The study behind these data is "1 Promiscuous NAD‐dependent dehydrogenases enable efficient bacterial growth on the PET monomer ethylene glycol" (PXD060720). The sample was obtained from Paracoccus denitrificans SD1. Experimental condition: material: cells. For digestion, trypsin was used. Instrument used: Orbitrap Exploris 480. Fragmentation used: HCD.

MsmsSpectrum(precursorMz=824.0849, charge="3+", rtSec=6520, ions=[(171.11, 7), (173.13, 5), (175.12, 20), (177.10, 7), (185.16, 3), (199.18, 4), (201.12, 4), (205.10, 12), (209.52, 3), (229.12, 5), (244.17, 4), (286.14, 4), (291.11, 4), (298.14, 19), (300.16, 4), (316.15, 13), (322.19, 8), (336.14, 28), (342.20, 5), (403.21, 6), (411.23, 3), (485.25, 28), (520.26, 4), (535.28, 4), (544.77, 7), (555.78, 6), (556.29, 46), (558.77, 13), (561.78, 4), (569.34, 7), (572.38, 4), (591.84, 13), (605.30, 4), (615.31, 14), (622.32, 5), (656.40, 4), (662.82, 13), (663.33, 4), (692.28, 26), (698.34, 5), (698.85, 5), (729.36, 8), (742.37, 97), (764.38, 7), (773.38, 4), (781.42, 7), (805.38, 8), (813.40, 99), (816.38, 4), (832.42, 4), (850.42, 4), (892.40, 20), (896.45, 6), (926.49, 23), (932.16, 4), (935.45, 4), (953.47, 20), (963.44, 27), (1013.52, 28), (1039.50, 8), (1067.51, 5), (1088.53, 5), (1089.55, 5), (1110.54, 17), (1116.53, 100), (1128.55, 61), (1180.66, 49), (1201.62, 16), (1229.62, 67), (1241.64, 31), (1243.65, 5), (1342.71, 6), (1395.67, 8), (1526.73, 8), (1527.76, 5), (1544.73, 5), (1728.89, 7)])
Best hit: AVELRPDDGYILDSLAWAYFR (99%)
Formula: C115H168N28O33 | Calculated mass: 2469.2329 Da | Precursor mass error: +0.0 ppm | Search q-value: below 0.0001
What each peak is: b(10) (1116.53), y(6) (813.40), y(5) (742.37), b(11) (1229.62), y(9) (1128.55), y(4) (556.29), y(10) (1241.64), y(8) (1013.52), y(3) (485.25), y(7) (926.49), y(1) (175.12), b(9) (953.47), internal LDS-H2O (298.14), y(9)-H2O (1110.54), a(11) (1201.62), b(11)++ (615.31), internal LDS (316.15), b(10)++ (558.77), y(2) (322.19), b(13)++ (729.36), b(14)-H2O (1526.73), b(2) (171.11), b(14)-NH3++ (764.38), b(7) (781.42), b(16) (1728.89), b(5) (569.34), y(9)-H2O++ (555.78), b(8) (896.45), b(12) (1342.71), internal VE (229.12), internal VEL (342.20), a(10) (1088.53), internal SL-CO (173.13), b(9)-H2O (935.45), b(12)-NH3++ (663.33), internal SL (201.12), b(3) (300.16)